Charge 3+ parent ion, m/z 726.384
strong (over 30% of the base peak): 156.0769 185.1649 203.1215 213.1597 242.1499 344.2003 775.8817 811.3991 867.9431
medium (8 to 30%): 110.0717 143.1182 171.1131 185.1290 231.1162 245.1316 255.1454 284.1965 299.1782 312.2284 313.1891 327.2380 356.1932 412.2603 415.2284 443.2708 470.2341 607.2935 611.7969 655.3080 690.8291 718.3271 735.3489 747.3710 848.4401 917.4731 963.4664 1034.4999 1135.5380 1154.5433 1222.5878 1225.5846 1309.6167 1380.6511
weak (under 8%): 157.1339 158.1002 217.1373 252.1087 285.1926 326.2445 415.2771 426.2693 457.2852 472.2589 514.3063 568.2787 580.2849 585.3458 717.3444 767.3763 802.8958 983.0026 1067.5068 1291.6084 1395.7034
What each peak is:
  156.0769 y1
  255.1454 y2
  356.1932 y3
  470.2341 y4
  607.2935 y5
  735.3489 y6
  848.4401 y7
  963.4664 y8
  1034.4999 y9
  1135.5380 y10
  568.2787 y10++
  1222.5878 y11
  611.7969 y11++
  1309.6167 y12
  655.3080 y12++
  1380.6511 y13
  690.8291 y13++
  747.3710 y14++
  775.8817 y15++
  811.3991 y16++
  867.9431 y17++
  917.4731 y18++
  983.0026 y19++
  213.1597 b2
  344.2003 b3
  443.2708 b4
  717.3444 y6-H2O
  718.3271 y6-NH3
  1291.6084 y12-H2O
  767.3763 y15-NH3++
  802.8958 y16-NH3++
  185.1649 a2
  415.2771 a4
  143.1182 int(GL-CO)
  157.1339 int(LA-CO)
  171.1131 int(GL)
  185.1290 int(LA)
  203.1215 int(MV-CO)
  217.1373 int(LM-CO)
  231.1162 int(MV)
  242.1499 int(IQ)
  245.1316 int(LM)
  252.1087 int(HN)
  284.1965 int(VLA)
  313.1891 int(AGLA)
  457.2852 int(LMVL)
  110.0717 H immonium
Best hit: VLMVLAGLASSTADIQHNTVH (high, 99%)
Intensity explained: 87%; From protein: Carbohydrate sulfotransferase 8 (CHST8, Q9H2A9); Protein positions: 208-228; Residues the ladder does not order: V1-L2

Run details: The sample was obtained from Homo sapiens. The peptide ions were fragmented by HCD.